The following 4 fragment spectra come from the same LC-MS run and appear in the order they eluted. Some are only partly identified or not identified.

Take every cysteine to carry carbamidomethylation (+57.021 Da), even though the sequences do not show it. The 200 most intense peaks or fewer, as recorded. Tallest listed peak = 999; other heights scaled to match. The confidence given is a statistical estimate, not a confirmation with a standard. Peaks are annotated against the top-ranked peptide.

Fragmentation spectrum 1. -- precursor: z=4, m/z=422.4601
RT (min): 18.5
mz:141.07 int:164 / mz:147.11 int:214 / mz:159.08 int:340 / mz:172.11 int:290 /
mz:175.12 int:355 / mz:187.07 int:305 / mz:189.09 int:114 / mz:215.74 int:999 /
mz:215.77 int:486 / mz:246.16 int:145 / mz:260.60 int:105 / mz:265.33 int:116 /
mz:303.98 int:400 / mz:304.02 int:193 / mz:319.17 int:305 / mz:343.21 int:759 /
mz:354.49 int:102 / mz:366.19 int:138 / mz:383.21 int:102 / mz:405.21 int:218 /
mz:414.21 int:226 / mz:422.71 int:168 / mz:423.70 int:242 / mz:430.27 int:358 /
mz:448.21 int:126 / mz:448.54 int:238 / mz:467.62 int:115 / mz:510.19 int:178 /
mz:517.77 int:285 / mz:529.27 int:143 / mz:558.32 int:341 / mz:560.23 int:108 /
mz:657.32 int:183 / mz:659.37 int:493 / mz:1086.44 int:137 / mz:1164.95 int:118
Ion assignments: 175.12: y1 +R | 246.16: y2 +A | 343.21: y3 +P | 172.11: y3 2+ | 529.27: y5 +GE | 510.19: b4
Suggested sequence: DQHEPSKPPAAGEPAR
Assignment confidence: fairly confident
Could also be: none close
Backbone bonds with an ion: 5 of 15
Observed mass: 1685.811 Da
Order not fixed by the main ion series: D1-E4, P5-A11, G12-E13

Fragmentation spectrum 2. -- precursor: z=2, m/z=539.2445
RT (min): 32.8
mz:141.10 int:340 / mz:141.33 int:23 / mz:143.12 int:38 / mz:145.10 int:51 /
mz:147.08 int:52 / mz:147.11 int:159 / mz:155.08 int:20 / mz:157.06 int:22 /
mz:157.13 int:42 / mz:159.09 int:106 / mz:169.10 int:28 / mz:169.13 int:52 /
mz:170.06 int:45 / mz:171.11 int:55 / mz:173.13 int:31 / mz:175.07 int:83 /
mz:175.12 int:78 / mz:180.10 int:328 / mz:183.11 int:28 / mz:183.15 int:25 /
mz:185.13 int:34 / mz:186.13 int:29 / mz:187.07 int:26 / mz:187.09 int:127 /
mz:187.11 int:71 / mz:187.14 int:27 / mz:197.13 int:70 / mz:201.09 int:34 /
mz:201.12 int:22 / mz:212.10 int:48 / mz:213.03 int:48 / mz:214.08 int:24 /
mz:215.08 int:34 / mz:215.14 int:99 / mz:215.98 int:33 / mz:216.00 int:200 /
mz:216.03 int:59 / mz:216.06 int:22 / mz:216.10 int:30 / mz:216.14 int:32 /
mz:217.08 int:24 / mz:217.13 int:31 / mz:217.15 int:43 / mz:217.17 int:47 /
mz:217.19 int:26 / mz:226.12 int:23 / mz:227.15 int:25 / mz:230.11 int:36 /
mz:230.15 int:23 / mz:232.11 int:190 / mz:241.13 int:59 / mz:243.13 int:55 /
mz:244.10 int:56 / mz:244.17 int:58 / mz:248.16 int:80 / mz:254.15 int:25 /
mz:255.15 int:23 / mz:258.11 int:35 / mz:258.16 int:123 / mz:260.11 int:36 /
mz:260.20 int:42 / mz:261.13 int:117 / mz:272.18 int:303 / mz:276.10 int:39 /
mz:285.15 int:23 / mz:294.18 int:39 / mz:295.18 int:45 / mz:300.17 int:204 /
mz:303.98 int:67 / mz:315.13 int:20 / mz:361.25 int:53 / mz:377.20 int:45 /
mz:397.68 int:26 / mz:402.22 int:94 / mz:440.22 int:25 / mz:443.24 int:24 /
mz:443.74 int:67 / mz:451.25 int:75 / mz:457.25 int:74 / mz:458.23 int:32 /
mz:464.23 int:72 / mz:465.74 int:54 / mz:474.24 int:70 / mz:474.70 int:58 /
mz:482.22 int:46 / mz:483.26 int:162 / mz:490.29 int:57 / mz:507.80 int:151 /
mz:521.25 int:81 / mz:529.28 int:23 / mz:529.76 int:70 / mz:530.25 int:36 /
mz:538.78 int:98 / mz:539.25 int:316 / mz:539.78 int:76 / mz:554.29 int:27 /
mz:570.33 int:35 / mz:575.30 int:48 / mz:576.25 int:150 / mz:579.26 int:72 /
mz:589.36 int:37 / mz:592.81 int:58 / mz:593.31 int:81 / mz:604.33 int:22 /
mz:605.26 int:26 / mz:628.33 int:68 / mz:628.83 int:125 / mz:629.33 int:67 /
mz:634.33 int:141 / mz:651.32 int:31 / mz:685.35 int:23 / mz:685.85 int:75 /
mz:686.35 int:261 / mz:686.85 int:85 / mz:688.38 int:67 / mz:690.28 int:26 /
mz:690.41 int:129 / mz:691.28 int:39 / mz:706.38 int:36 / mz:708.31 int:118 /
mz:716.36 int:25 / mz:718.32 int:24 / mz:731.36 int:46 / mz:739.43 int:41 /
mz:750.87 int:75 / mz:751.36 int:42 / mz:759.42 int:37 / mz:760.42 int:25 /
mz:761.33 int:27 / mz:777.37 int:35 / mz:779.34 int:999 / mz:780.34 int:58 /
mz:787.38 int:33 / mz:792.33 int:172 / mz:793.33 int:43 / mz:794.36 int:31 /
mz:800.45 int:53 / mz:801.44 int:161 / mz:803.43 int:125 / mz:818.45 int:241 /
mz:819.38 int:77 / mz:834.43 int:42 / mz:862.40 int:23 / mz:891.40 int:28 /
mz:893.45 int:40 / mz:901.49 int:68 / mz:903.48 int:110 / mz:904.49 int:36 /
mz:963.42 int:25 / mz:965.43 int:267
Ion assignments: 175.12: y1 +R | 576.25: y5 | 691.28: y6 +D | 792.33: y7 +T | 891.40: y8 +V | 258.16: a2 | 159.09: immonium W | 793.33: y7 13C
Suggested sequence: WVTDGPCSR
Assignment confidence: fairly confident
Could also be: none close
Backbone bonds with an ion: 5 of 8
Observed mass: 1076.474 Da
Order not fixed by the main ion series: G5-S8
Further peaks fit a co-eluting peptide: LWAEDSTEK/2 at m/z 539.76, with 147.11: y1 | 300.17: b2 | 377.20: y3 | 464.23: y4 | 579.26: y5 | 708.31: y6 | 779.34: y7 | 965.43: y8

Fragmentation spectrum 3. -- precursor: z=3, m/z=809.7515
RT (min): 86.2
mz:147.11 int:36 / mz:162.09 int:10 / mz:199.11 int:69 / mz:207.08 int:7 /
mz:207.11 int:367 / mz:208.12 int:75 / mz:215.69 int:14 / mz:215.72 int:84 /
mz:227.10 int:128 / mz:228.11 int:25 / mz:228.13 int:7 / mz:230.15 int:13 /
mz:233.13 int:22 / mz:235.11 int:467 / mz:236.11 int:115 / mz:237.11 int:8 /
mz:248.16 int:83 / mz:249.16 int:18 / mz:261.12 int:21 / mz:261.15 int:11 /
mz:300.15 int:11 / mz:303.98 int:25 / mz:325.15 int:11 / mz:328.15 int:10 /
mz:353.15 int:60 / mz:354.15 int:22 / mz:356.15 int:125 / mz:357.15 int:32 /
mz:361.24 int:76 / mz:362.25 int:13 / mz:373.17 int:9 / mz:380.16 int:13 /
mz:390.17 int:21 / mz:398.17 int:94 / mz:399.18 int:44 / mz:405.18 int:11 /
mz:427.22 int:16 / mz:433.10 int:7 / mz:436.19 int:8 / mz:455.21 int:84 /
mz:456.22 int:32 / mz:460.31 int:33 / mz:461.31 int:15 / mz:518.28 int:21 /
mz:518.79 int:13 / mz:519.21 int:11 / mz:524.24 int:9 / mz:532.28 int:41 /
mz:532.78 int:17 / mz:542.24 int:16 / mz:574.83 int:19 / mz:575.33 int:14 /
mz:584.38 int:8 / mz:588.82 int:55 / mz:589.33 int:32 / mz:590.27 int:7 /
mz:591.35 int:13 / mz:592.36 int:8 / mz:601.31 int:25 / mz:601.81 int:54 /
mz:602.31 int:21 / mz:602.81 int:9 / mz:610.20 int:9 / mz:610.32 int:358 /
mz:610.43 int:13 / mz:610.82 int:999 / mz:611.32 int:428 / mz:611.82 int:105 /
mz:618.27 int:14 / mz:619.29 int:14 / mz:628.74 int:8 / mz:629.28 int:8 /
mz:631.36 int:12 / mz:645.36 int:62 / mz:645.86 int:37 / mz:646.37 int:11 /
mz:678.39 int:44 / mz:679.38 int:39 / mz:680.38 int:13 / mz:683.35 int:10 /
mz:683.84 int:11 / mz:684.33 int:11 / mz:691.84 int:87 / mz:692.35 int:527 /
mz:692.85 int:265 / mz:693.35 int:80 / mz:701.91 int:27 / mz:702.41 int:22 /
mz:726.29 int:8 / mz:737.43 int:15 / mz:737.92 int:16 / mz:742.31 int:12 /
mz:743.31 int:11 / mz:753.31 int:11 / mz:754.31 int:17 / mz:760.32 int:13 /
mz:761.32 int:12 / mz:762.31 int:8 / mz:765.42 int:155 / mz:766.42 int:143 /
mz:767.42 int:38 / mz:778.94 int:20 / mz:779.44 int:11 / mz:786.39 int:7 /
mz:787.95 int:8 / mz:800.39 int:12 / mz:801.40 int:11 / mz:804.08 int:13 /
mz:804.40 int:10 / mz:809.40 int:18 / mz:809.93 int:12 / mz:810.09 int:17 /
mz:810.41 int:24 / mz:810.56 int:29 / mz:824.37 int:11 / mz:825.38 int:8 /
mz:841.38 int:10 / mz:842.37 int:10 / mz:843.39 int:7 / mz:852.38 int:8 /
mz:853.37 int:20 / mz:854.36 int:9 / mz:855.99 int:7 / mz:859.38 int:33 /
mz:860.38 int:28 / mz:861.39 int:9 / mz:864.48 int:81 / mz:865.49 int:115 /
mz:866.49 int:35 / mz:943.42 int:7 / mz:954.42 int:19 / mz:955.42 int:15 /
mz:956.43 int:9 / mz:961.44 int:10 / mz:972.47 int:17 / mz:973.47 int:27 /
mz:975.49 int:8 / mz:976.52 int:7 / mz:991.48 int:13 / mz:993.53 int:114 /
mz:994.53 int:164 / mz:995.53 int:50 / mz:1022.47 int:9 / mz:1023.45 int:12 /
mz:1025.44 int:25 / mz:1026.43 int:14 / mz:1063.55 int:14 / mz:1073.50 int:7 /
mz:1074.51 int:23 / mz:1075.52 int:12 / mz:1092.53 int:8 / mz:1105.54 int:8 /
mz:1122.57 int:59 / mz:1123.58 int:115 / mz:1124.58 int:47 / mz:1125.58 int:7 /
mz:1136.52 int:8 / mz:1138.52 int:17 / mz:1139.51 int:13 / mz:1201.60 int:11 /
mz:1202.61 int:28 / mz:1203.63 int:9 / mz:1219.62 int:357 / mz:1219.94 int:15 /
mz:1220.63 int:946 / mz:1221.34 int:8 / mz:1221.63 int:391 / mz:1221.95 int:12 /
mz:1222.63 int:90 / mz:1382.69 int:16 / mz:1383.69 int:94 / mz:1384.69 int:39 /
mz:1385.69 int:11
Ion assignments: 147.11: y1 +K | 261.15: y3 +GG | 853.37: y8 | 954.42: y9 +T | 1025.44: y10 +A | 1138.52: y11 +L | 300.15: b3 +LAD | 1063.55: b9 | 532.28: b9 2+ | 588.82: b10 2+ +L | 645.36: b11 2+ +L | 701.91: b12 2+ +L | 737.43: b13 2+ +A | 787.95: b14 2+ +T | 961.44: y10-CH4SO | 800.39: y15-NH3 2+ | 778.94: b14-H2O 2+ | 804.08: prec-NH3 3+ | 589.33: b10 2+ 13C | 645.86: b11 2+ 13C | 646.37: b11 2+ 13C2 | 702.41: b12 2+ 13C | 779.44: b14-H2O 2+ 13C | 955.42: y9 13C
Suggested sequence: LADLIERDHLLLATM[Oxidation]EAMNGGK
Assignment confidence: tentative
Could also be: LADLIERDHLLLATMEAM[Oxidation]NGGK [doubtful]
The peaks do not settle the modification site.
Observed mass: 2426.233 Da
Further peaks fit a co-eluting peptide: SFYPEEVSSMVLTK/2 at m/z 808.90, with 235.11: b2 | 248.16: y2 | 361.24: y3 | 398.17: b3 | 460.31: y4 | 591.35: y5 | 678.39: y6 | 753.31: b6 | 765.42: y7 | 852.38: b7 | 864.48: y8 | 993.53: y9 | 1122.57: y10 | 1219.62: y11 | 1382.69: y12

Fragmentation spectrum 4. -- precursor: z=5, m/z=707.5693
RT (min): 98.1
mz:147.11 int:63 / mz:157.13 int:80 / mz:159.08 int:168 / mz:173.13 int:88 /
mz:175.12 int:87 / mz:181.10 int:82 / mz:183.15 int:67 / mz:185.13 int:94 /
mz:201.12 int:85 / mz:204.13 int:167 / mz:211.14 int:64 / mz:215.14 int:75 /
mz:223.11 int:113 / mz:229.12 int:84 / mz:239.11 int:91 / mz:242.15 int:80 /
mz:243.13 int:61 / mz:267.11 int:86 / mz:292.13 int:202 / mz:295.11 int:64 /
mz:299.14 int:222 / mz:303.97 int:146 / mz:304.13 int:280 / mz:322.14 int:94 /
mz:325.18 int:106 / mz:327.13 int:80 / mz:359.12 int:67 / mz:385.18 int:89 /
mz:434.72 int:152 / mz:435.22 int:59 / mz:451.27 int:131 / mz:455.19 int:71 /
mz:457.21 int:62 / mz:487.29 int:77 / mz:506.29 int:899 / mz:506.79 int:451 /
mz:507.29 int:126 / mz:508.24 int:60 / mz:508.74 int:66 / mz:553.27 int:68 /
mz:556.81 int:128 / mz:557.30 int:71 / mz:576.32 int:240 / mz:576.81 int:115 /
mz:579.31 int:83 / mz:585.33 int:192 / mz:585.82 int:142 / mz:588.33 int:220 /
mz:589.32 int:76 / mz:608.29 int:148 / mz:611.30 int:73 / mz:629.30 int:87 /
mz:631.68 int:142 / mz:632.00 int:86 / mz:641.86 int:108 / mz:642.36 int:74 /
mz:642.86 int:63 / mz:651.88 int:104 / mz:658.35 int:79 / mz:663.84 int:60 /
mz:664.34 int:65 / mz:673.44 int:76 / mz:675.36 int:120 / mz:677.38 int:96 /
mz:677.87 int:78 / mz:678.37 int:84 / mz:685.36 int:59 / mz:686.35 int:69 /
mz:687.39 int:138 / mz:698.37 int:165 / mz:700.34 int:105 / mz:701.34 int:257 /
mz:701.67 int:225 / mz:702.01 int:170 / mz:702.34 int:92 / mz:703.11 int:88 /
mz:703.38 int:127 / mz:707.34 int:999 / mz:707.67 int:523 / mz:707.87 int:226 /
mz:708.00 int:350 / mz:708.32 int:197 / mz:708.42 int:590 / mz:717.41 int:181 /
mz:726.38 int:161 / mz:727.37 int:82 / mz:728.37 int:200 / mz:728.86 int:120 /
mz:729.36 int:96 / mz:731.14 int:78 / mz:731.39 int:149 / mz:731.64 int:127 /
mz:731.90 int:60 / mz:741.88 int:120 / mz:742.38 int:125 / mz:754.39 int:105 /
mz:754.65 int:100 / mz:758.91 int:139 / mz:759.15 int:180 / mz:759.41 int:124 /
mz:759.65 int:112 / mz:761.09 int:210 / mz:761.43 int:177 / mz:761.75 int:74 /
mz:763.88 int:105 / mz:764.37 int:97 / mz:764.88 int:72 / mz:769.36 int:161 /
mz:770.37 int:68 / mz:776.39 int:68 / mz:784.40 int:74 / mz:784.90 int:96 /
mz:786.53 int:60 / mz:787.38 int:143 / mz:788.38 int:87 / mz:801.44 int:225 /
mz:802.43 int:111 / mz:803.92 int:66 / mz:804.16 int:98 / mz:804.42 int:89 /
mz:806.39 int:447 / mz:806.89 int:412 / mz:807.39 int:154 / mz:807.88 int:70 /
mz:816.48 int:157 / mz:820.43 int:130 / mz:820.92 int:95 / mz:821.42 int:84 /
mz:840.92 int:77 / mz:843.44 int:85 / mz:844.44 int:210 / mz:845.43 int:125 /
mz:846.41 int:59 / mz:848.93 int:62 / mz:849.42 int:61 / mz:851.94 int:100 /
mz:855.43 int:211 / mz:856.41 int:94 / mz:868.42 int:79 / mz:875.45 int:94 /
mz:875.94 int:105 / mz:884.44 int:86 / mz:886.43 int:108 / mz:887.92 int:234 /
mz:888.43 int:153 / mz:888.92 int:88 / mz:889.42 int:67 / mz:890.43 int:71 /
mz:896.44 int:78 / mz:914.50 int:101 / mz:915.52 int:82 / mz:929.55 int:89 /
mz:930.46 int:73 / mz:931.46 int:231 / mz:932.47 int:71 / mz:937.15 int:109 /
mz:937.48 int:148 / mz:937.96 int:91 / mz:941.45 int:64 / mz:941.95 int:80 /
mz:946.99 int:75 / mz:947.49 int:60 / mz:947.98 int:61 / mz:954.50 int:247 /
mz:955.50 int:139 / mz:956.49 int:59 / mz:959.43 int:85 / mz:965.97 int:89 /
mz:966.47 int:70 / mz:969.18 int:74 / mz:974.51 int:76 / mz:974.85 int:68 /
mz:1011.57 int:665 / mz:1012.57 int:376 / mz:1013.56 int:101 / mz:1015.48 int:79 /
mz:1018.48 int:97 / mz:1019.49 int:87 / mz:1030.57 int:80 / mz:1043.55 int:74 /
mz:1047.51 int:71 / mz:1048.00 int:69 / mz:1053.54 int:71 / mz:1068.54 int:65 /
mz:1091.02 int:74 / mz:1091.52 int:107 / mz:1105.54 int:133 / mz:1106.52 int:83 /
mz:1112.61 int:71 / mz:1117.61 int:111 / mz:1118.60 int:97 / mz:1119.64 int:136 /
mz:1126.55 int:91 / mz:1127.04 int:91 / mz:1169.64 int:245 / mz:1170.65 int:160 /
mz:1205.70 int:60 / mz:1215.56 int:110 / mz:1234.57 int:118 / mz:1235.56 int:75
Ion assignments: 175.12: y1 +R | 451.27: y3 +YL | 588.33: y4 +H | 687.39: y5 +V | 801.44: y6 +N | 1011.57: y8 +PL | 506.29: y8 2+ | 1112.61: y9 +T | 556.81: y9 2+ | 1169.64: y10 +G | 585.33: y10 2+ | 641.86: y11 2+ +L | 677.38: y12 2+ +A | 631.68: y17 3+ | 875.45: y23 3+ | 974.51: y26 3+ +LAL | 159.08: b2 +AS | 322.14: b3 +Y | 1091.02: b19 2+ | 1126.55: b20 2+ +A | 784.40: y6-NH3 | 576.32: y10-H2O 2+ | 576.81: y10-NH3 2+ | 304.13: b3-H2O | 242.15: internal ALG | 325.18: internal PLN | 455.19: internal YYQ | 506.79: y8 2+ 13C | 507.29: y8 2+ 13C2 | 642.36: y11 2+ 13C | 642.86: y11 2+ 13C2 | 974.85: y26 3+ 13C | 1012.57: y8 13C | 1091.52: b19 2+ 13C | 1127.04: b20 2+ 13C | 1170.65: y10 13C
Suggested sequence: ASYYQLALEQLHSHPEALEALGTPLNVHYLR
Assignment confidence: fairly confident
Could also be: none close
Backbone bonds with an ion: 15 of 30
Observed mass: 3532.810 Da
Order not fixed by the main ion series: A1-S2, Y4-Q5, L6-L8, E9-H14, P15-E19, P24-L25, Y29-L30
Further peaks fit a co-eluting peptide: HTFSGVASVESSSGEAFHVGK/3 at m/z 707.34, with 147.11: y1 | 204.13: y2 | 239.11: b2 | 629.30: b6 | 700.34: b7 | 931.46: y9 | 1015.48: b10 | 1234.57: y12

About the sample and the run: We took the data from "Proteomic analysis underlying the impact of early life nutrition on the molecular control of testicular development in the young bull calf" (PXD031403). The analysed material came from Bos taurus. Sample details: material: testes parenchyma. Peptides were produced with trypsin as the protease. Fragmentation: HCD; instrument: Q Exactive.